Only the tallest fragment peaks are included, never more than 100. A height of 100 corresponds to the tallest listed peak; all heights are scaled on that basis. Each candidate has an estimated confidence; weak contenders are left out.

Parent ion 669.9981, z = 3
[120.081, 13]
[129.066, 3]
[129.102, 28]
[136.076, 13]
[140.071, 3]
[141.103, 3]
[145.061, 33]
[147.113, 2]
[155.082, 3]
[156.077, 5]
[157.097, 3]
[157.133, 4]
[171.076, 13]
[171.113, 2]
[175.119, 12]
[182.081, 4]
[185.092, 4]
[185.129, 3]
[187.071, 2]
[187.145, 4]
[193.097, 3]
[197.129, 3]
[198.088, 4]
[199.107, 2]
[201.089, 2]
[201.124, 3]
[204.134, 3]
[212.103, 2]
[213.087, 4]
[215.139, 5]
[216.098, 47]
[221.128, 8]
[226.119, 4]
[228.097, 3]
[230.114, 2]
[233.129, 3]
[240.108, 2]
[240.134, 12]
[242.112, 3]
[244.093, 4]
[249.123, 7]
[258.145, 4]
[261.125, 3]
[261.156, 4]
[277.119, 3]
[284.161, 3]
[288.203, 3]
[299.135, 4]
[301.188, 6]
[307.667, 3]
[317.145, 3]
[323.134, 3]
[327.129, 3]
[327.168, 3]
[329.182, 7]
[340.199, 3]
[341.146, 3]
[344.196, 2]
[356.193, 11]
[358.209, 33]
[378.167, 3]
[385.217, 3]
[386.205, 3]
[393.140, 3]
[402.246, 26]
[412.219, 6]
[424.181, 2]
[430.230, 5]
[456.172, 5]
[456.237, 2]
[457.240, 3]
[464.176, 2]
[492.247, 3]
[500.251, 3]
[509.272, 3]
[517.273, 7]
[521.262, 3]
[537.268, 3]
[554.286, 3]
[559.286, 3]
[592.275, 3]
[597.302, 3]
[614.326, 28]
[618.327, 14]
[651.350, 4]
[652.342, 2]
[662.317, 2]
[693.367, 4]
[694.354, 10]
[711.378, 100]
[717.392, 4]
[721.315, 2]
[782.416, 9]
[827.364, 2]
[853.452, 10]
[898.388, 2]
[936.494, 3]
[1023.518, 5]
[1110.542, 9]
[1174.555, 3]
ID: SGALTFEKSSM[+15.9949]AAPPDNLR, 99%
Theoretical neutral mass: 2006.9731 Da
Precursor mass error: -0.3 ppm
Bond coverage: 13 of 18
Neutral mass: 2006.972 Da
Order not shown by the fragments: S1-G2, F6-K8, S9-M11
What each peak is: {"immonium F": 120.08, "int. GA": 129.07, "b2": 145.06, "int. AL-CO": 157.13, "y1": 175.12, "int. PD-CO": 185.09, "int. AL": 185.13, "int. LT-CO": 187.15, "int. LT-H2O": 197.13, "b3-H2O": 198.09, "int. PD": 213.09, "int. LT": 215.14, "b3": 216.10, "int. TF-CO": 221.13, "int. AAP": 240.13, "int. TF": 249.12, "int. EK": 258.15, "int. FE": 277.12, "y2": 288.20, "a4": 301.19, "y5²⁺": 307.67, "int. PDN": 327.13, "b4": 329.18, "y6²⁺": 356.19, "int. TFE": 378.17, "y3-NH3": 385.22, "y3": 402.25, "b5-H2O": 412.22, "int. PPDN": 424.18, "b5": 430.23, "int. FEKS": 492.25, "y4-NH3": 500.25, "y4": 517.27, "int. PPDNL": 537.27, "b6-H2O": 559.29, "y5-NH3": 597.30, "y5": 614.33, "y6-H2O": 693.37, "y6-NH3": 694.35, "y6": 711.38, "y7": 782.42, "y8": 853.45, "y9-CH4SO": 936.49, "y10-CH4SO": 1023.52, "y11": 1174.56}

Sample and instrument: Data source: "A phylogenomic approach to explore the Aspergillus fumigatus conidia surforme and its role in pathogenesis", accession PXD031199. The sample: material: conidial surface peptides (trypsin shaving); medium: potato dextrose agar. Peptides were generated by digestion with trypsin. For these measurements the instrument was Q Exactive HF.